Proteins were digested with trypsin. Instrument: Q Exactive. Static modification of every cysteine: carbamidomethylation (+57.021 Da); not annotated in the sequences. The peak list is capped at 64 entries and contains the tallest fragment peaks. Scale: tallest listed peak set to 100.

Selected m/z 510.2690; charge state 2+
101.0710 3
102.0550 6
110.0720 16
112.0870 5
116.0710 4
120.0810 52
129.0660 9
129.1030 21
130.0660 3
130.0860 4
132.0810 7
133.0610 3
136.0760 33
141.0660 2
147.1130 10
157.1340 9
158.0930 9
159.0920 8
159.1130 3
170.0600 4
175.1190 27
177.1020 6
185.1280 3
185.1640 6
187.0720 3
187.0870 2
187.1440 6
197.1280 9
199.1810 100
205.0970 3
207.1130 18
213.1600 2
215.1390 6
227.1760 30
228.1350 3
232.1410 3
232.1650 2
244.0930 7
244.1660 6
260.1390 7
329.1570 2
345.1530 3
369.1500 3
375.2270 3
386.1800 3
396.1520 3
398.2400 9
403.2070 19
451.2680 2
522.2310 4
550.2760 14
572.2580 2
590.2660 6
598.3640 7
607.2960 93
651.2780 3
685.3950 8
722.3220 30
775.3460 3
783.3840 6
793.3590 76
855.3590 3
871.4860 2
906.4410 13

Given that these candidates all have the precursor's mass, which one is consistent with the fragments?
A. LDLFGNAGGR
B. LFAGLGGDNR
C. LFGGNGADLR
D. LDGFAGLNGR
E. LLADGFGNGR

E. Looking at matched b and y ions, we get 3 for A, 2 for B, 2 for C, 3 for D and 9 for E.

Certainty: 99%
Ion assignments: 175.12 -> y1, 232.14 -> y2, 403.21 -> y4, 550.28 -> y5, 607.30 -> y6, 722.32 -> y7, 793.36 -> y8, 906.44 -> y9, 227.18 -> b2, 158.09 -> y1-17, 329.16 -> y3-17, 386.18 -> y4-17, 590.27 -> y6-17, 775.35 -> y8-18, 199.18 -> a2, 157.13 -> internal LA-28, 177.10 -> internal GF-28, 185.13 -> internal LA, 187.07 -> internal AD, 205.10 -> internal GF, 244.09 -> internal ADG, 112.09 -> immonium R-17, 120.08 -> immonium F